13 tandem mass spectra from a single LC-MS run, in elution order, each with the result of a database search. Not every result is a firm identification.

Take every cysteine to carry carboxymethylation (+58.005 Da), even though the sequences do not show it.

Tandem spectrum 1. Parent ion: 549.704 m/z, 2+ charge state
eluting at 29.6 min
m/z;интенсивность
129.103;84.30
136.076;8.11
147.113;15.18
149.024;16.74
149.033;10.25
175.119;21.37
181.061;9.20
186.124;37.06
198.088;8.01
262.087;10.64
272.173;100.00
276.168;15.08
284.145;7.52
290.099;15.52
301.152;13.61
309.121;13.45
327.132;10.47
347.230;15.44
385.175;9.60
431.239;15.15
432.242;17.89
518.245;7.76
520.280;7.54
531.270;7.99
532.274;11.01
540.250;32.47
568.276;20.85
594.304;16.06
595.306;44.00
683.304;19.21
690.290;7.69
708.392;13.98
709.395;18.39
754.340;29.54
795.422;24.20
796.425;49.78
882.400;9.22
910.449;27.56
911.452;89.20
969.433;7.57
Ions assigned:
y1 175.119
b2-CH4SO 198.088
b2 262.087
y2 272.173
y6 690.290
Top candidate: NM(+15.99)M(+15.99)AACDPR
Conf.: 98%
Other possibilities: none close
Monoisotopic mass: 1097.3940 Da
Cleavages seen: 4 of 8

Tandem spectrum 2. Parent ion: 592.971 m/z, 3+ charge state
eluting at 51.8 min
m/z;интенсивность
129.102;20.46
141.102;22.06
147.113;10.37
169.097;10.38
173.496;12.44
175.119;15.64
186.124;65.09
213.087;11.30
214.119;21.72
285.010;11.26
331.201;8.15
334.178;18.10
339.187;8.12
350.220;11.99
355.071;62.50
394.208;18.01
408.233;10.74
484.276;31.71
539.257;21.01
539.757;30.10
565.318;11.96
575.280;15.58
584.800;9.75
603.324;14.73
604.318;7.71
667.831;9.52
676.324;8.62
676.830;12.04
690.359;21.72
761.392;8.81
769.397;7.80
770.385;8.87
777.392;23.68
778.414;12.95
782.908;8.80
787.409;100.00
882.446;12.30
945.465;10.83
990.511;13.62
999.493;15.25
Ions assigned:
y1 175.119
a2 186.124
internal-PD 213.087
b2 214.119
internal-IVH 350.220
y7^2 394.208
y5 603.324
y12^2 676.324
y12^2 iso1 676.830
y6 690.359
b7-NH3 761.392
y7-H2O 769.397
y7-NH3 770.385
b7 778.414
y7 787.409
b9 990.511
y9 999.493
Top candidate: NVIVHTNPDPSNTVNR
Conf.: 90%
Other possibilities: none close
Monoisotopic mass: 1775.8915 Da
Cleavages seen: 7 of 15
Source protein: Actin remodeling regulator NHS (NHS, Q6T4R5)

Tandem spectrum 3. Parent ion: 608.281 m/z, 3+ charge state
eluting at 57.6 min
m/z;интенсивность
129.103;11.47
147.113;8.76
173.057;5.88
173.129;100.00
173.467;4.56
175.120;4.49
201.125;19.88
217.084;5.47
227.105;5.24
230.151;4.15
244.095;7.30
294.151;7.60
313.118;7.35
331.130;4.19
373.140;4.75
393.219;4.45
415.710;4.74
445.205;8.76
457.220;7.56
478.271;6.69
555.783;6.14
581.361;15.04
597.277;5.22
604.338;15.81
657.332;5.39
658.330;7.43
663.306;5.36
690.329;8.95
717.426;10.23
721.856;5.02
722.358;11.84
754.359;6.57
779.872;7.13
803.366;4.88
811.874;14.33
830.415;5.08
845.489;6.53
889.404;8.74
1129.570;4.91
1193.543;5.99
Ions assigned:
y1 147.113
a2 173.129
b2 201.125
internal-NE 244.095
y2 294.151
internal-DGAS 331.130
y3-CH4SO 393.219
y3 457.220
y9^2 597.277
y11-CH4SO^2 658.330
y11^2 690.329
y13-CH4SO^2 722.358
y13^2 754.359
y14-CH4SO^2 779.872
y14-NH3^2 803.366
y14^2 811.874
y9 1193.543
Top candidate: SLDGASVNENHEIYM(+15.99)K
Conf.: 90%
Other possibilities: none close
Monoisotopic mass: 1821.8203 Da
Cleavages seen: 7 of 15

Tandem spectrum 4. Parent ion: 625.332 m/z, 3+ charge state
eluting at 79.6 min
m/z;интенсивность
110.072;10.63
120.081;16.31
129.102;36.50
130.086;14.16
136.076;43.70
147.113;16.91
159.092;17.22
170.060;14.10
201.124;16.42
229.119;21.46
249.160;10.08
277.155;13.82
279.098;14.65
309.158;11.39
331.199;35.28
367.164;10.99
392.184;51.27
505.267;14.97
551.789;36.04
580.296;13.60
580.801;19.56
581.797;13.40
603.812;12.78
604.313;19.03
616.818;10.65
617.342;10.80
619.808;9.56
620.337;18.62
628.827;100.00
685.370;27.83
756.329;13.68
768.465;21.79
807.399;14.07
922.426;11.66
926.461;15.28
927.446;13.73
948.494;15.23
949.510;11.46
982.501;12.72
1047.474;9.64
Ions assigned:
H immonium 110.072
y1-H2O 129.102
y1-NH3 130.086
Y immonium 136.076
y1 147.113
a2 201.124
b2 229.119
internal-YL-CO 249.160
internal-YL 277.155
internal-DY 279.098
internal-PGPG 309.158
y3 331.199
b3 392.184
b4 505.267
y11^2 551.789
y12^2 580.296
y12^2 iso1 580.801
y13^2 628.827
y14^2 685.370
y9 948.494
Top candidate: IDYLLPGPGPAHSPQPSK
Conf.: 99%
Other possibilities: none close
Monoisotopic mass: 1872.9734 Da
Cleavages seen: 9 of 17
Source protein: Disks large homolog 5 (DLG5, Q8TDM6)

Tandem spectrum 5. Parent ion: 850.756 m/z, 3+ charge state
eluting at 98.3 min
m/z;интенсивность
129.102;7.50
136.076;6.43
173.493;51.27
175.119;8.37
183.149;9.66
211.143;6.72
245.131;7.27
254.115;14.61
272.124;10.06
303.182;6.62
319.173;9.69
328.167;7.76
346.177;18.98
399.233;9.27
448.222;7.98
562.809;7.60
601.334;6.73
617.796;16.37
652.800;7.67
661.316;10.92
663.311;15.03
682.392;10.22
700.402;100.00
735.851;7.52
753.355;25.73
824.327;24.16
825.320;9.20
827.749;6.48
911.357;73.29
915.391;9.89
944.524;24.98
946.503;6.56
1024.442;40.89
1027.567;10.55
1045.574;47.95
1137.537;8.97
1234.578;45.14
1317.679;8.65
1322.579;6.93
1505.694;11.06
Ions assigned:
y1 175.119
internal-PF 245.131
internal-PSS-H2O 254.115
internal-PSS 272.124
y3 319.173
internal-PFT-H2O 328.167
internal-PFT 346.177
b9^2 399.233
y4 448.222
b12-H2O^2 562.809
b7 601.334
y11^2 617.796
y12-NH3^2 652.800
y12^2 661.316
y6 663.311
b8-H2O 682.392
b8 700.402
y14^2 753.355
y7 824.327
y8 911.357
b10 944.524
y9 1024.442
b11-H2O 1027.567
b11 1045.574
y10 1137.537
y11 1234.578
y14 1505.694
Top candidate: KGVSASAVPFTPSSPLLSCSQEGSR
Conf.: 99%
Other possibilities: none close
Monoisotopic mass: 2549.2432 Da
Cleavages seen: 15 of 24
Source protein: ARF GTPase-activating protein GIT1 (GIT1, Q9Y2X7)

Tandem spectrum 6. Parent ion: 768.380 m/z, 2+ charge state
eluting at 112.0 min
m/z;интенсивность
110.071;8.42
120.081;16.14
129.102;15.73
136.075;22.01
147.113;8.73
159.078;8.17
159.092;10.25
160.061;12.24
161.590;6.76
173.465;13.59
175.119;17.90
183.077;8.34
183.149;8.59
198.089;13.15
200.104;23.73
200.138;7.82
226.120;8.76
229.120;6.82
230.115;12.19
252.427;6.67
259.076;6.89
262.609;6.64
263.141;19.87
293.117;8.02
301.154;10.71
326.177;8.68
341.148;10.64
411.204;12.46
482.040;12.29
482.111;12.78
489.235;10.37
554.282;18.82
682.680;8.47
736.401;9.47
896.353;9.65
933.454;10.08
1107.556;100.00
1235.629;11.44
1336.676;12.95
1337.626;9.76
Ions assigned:
F immonium 120.081
internal-TG 159.078
y1 175.119
b2-NH3 183.077
b2 200.104
internal-GAP 226.120
internal-DI 229.120
internal-QT 230.115
internal-PC 259.076
b3 301.154
b4-NH3 341.148
b5-H2O 411.204
y9^2 554.282
y6 736.401
y9 1107.556
y11 1235.629
y12 1336.676
Top candidate: AQTGAPCLSFDIVR
Conf.: 90%
Other possibilities: none close
Monoisotopic mass: 1534.7450 Da
Cleavages seen: 5 of 13
Source protein: Glutamate-rich WD repeat-containing protein 1 (GRWD1, Q9BQ67)

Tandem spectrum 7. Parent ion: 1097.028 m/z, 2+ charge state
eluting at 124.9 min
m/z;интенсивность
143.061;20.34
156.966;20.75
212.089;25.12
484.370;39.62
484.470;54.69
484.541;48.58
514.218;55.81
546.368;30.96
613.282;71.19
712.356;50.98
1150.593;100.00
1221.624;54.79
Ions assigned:
internal-PADTE 514.218
b6 613.282
b7 712.356
y10 1150.593
y11 1221.624
Top candidate: VPADTEVVCAPPTAYIDFAR
Conf.: 60%
Other possibilities: other (40%)

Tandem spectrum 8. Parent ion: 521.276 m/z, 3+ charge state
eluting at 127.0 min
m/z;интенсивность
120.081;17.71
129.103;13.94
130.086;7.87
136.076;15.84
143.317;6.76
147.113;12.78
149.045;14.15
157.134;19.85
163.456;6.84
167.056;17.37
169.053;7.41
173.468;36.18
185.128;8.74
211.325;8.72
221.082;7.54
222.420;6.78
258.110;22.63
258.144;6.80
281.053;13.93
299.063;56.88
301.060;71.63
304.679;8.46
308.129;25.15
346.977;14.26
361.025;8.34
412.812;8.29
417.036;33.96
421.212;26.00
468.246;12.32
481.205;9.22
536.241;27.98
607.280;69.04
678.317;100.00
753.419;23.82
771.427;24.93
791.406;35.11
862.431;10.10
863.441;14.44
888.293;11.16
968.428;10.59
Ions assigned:
y1-H2O 129.103
y1-NH3 130.086
y1 147.113
internal-AI-CO 157.134
internal-AI 185.128
internal-AAD 258.110
b2 258.144
y2 308.129
y3 421.212
b4-H2O 468.246
y4 536.241
y5 607.280
y6 678.317
b7-H2O 753.419
b7 771.427
y7 791.406
y8 862.431
Top candidate: EKDILTAIAADLCK
Conf.: 99%
Other possibilities: none close
Monoisotopic mass: 1560.8069 Da
Cleavages seen: 9 of 13
Source protein: Aldehyde dehydrogenase family 3 member A2 (ALDH3A2, P51648)

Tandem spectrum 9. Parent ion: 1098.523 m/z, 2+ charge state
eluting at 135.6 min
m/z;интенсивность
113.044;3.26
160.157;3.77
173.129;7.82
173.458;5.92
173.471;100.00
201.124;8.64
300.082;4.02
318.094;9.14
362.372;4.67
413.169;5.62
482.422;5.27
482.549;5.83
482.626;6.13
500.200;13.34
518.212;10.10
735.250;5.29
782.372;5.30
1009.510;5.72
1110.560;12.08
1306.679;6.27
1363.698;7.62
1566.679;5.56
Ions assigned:
a2 173.129
b2 201.124
internal-DSD-H2O 300.082
internal-DSD 318.094
b5-H2O 500.200
b5 518.212
y6 782.372
y8 1009.510
y9 1110.560
y11 1306.679
y12 1363.698
Top candidate: SLDSDLSDGPVTVQEFMEVK
Conf.: 90%
Other possibilities: none close
Monoisotopic mass: 2195.0304 Da
Cleavages seen: 7 of 19
Source protein: ARF GTPase-activating protein GIT2 (GIT2, Q14161)

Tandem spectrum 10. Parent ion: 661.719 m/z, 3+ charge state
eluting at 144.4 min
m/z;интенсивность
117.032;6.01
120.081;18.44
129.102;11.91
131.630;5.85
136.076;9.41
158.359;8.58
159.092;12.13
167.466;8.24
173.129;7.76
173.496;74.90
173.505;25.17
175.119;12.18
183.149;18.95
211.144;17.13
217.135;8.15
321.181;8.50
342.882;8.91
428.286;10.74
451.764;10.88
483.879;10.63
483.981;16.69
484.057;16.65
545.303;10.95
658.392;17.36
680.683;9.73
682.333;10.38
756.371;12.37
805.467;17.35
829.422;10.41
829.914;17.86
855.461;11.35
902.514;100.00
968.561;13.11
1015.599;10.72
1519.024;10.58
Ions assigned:
F immonium 120.081
W immonium 159.092
y1 175.119
y6-NH3^2 321.181
y8^2 451.764
y5 545.303
y6 658.392
y7 805.467
y8 902.514
b8 968.561
y9 1015.599
Top candidate: LKDLIAWQIPFLAEGIR
Conf.: 90%
Other possibilities: none close
Monoisotopic mass: 1982.1353 Da
Cleavages seen: 6 of 16
Source protein: Dedicator of cytokinesis protein 1 (DOCK1, Q14185)

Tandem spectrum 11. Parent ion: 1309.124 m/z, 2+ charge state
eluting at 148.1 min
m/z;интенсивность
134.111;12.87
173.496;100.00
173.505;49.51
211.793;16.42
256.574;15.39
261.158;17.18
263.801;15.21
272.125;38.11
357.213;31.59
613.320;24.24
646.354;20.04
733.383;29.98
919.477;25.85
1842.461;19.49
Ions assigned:
y2 261.158
b3 272.125
b6 613.320
y6 646.354
y7 733.383
y8 919.477
Top candidate: VGDIIDINEEVEEGWWSGTLNNK
Conf.: 90%
Other possibilities: none close
Monoisotopic mass: 2616.2344 Da
Cleavages seen: 6 of 22
Source protein: CD2-associated protein (CD2AP, Q9Y5K6)

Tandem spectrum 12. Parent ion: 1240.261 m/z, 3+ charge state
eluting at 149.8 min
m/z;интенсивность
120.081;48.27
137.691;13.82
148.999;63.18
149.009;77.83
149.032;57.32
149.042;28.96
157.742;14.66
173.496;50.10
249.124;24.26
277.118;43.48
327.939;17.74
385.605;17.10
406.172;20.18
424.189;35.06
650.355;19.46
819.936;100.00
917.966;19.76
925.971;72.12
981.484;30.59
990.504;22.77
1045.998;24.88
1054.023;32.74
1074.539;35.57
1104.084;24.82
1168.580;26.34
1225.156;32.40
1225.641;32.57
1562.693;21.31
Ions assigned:
F immonium 120.081
a2 249.124
b2 277.118
b3-H2O 406.172
b3 424.189
y12^2 650.355
y15^2 819.936
y17^2 925.971
y18-NH3^2 981.484
y19^2 1054.023
y10 1074.539
Top candidate: EFFVDDFEELLEVQQPDPNQPKPEGSETSVLR
Conf.: 60%
Other possibilities: other (40%)

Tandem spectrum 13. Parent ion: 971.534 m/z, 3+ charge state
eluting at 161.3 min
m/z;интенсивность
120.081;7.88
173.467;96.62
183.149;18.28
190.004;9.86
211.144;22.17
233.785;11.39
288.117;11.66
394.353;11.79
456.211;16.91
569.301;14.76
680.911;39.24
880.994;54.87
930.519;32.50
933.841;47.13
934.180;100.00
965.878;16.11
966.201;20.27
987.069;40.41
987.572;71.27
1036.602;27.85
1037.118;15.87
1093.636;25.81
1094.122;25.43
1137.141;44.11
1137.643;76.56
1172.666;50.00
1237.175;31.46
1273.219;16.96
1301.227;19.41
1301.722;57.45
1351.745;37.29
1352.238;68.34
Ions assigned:
F immonium 120.081
a2 183.149
b2 211.144
internal-PTGAE 456.211
b6 569.301
y11^2 680.911
y15^2 880.994
y16^2 930.519
y26^3 933.841
y26^3 iso1 934.180
y17^2 987.069
y17^2 iso1 987.572
y18^2 1036.602
y19^2 1093.636
y20^2 1137.141
y20^2 iso1 1137.643
y21^2 1172.666
y22^2 1237.175
y24^2 1301.227
y24^2 iso1 1301.722
y25^2 1351.745
y25^2 iso1 1352.238
Top candidate: IPTGAEASNVLVGEVDFLERPIIAFVR
Conf.: 90%
Other possibilities: none close
Monoisotopic mass: 2911.5807 Da
Cleavages seen: 12 of 26
Source protein: Sodium bicarbonate cotransporter 3 (SLC4A7, Q9Y6M7)

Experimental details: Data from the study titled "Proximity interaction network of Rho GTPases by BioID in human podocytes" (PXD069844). The sample analysed here came from Homo sapiens. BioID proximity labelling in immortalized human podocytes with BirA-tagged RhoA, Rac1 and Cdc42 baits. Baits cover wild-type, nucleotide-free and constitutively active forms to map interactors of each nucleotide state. Experimental condition: material: immortalized podocytes, streptavidin pulldown; treatment: BioID bait Rac1; genotype: nucleotide-free mutant. For digestion, trypsin was used. Analysis was carried out on Orbitrap Fusion.